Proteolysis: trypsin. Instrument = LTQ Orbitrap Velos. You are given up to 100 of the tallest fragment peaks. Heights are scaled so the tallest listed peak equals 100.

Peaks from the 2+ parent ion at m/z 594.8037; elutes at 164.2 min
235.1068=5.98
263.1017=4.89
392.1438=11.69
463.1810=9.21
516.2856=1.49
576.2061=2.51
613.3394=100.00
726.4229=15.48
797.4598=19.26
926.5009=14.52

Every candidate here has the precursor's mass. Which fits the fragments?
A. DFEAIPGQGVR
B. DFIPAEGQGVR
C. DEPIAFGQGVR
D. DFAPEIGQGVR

Option A. The b and y ion matches total 8 for A, 3 for B, 1 for C and 3 for D.

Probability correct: 99%
Assigned peaks: 235.1068 is a2, 263.1017 is b2, 392.1438 is b3, 463.1810 is b4, 516.2856 is y5, 613.3394 is y6, 726.4229 is y7, 797.4598 is y8, 926.5009 is y9